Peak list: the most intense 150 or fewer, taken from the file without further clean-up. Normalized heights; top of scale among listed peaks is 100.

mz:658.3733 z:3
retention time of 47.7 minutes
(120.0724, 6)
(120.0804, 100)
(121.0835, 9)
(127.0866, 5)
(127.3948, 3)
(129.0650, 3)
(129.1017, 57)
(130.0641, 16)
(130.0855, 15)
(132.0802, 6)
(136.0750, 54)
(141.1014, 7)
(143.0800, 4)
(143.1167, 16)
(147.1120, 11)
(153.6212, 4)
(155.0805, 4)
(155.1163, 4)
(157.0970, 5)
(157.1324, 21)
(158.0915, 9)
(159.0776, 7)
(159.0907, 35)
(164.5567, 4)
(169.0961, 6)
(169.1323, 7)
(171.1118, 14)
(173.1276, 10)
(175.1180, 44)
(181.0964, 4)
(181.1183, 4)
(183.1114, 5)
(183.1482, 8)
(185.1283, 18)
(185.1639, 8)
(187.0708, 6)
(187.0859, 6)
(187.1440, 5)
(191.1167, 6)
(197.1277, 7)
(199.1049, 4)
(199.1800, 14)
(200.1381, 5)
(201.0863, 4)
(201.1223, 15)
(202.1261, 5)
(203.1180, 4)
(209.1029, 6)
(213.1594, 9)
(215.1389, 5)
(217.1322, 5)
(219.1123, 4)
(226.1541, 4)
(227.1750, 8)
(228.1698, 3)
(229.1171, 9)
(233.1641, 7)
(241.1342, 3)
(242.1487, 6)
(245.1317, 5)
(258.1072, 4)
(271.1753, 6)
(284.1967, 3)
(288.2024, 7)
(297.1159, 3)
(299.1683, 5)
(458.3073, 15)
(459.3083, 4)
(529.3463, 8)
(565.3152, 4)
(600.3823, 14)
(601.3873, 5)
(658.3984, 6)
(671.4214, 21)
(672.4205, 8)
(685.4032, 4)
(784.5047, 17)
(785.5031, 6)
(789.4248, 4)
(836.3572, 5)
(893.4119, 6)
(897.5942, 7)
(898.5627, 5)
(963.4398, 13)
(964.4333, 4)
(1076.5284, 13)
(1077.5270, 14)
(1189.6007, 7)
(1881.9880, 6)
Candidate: KLDAGEYDAIILAAAGLIR
P(correct): 0.99
Close rivals: nothing close
Mods: none
Elemental formula: C89H149N23O27
Precursor error: -0.6 ppm
Explained intensity: 31%
Bond coverage: 9 of 18
Fragment annotation: y1 (175.1180), y2 (288.2024), y4 (458.3073), y5 (529.3463), y6 (600.3823), y7 (671.4214), y8 (784.5047), y9 (897.5942), b9 (963.4398), b10 (1076.5284), b11 (1189.6007), y1-NH3 (158.0915), y2-NH3 (271.1753), internal AGL (242.1487), internal AGE (258.1072), internal GLI (284.1967), imm. Y (136.0750), y4 isotope (459.3083), y6 isotope (601.3873), y7 isotope (672.4205), y8 isotope (785.5031), b10 isotope (1077.5270)

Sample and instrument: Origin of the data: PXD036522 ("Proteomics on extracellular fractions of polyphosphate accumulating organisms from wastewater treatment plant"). An enrichment culture of polyphosphate accumulating organisms (dominated by Ca. Accumulibacter and Dechloromonas) was grown in an anaerobic-aerobic sequencing batch reactor simulating enhanced biological phosphate removal. The carbon source was switched to uniformly 13C-labelled acetate for 32 cycles (8 days), and biomass was sampled at the end of aerobic phases to follow 13C incorporation into extracellular polymeric substance proteins and estimate protein turnover. Sample details: organism: polyphosphate accumulating organism enrichment (Ca. Accumulibacter, Dechloromonas); material: extracellular polymeric substances of enrichment biomass; treatment: 13C-acetate labelling; medium: mineral medium with acetate and yeast extract; setting: anaerobic-aerobic sequencing batch reactor, end of aerobic phase; extract: alkaline EPS extraction (0.1 M NaOH, 80 °C). The protease used was trypsin. Acquisition: HCD on Q Exactive.